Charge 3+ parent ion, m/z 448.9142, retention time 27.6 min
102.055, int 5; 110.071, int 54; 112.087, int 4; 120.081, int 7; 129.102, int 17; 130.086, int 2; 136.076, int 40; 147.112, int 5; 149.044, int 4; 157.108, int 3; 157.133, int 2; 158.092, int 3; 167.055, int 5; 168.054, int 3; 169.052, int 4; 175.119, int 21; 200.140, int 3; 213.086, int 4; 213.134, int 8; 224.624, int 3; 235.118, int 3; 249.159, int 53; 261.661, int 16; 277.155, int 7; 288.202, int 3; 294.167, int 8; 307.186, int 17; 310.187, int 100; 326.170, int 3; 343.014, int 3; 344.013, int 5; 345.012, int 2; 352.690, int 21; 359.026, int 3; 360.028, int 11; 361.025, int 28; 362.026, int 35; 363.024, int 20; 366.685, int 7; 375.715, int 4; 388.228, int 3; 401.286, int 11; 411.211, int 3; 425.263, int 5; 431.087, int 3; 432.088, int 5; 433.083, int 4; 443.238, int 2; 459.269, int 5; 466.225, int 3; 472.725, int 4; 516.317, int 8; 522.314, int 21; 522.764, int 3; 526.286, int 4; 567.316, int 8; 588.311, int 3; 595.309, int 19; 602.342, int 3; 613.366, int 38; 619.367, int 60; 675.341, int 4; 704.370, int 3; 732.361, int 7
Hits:
* RHPGFHPDLLR, firm
Mods: none
Formula: C61H93N21O14
Calculated mass: 1343.7211 Da
Precursor mass error: -0.2 ppm
Matched intensity: 31%
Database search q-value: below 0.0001
Source protein: Krueppel-like factor 16 (KLF16, Q9BXK1)
Protein's organism: Homo sapiens
Measured neutral mass: 1343.721 Da
Order not fixed by the main ion series: R1-H2, P3-G4
Annotation:
102.055, int 5 (?); 110.071, int 54 (imm. H); 112.087, int 4 (imm. R-NH3); 120.081, int 7 (imm. F); 129.102, int 17 (?); 130.086, int 2 (?); 136.076, int 40 (?); 147.112, int 5 (?); 149.044, int 4 (?); 157.108, int 3 (y1-H2O); 157.133, int 2 (?); 158.092, int 3 (y1-NH3); 167.055, int 5 (?); 168.054, int 3 (?); 169.052, int 4 (?); 175.119, int 21 (y1); 200.140, int 3 (?); 213.086, int 4 (?); 213.134, int 8 (?); 224.624, int 3 (b4 2+); 235.118, int 3 (?); 249.159, int 53 (?); 261.661, int 16 (?); 277.155, int 7 (?); 288.202, int 3 (y2); 294.167, int 8 (b2); 307.186, int 17 (y5 2+); 310.187, int 100 (?); 326.170, int 3 (PDL internal); 343.014, int 3 (?); 344.013, int 5 (?); 345.012, int 2 (?); 352.690, int 21 (?); 359.026, int 3 (?); 360.028, int 11 (?); 361.025, int 28 (?); 362.026, int 35 (?); 363.024, int 20 (?); 366.685, int 7 (b6 2+); 375.715, int 4 (y6 2+); 388.228, int 3 (?); 401.286, int 11 (y3); 411.211, int 3 (?); 425.263, int 5 (?); 431.087, int 3 (?); 432.088, int 5 (?); 433.083, int 4 (?); 443.238, int 2 (parent-NH3 3+); 459.269, int 5 (?); 466.225, int 3 (?); 472.725, int 4 (b8 2+); 516.317, int 8 (y4); 522.314, int 21 (?); 522.764, int 3 (?); 526.286, int 4 (y9 2+); 567.316, int 8 (a5); 588.311, int 3 (?); 595.309, int 19 (b5); 602.342, int 3 (?); 613.366, int 38 (y5); 619.367, int 60 (?); 675.341, int 4 (?); 704.370, int 3 (a6); 732.361, int 7 (b6)

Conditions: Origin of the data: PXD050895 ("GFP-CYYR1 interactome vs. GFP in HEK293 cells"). Derived from Homo sapiens. Conditions of this sample: strain: HEK293; material: cell lysate; extract: GFP-Trap affinity pull-down. Peptides were generated by digestion with trypsin. Mass spectrometer: Q Exactive HF-X. Fragmentation method: HCD.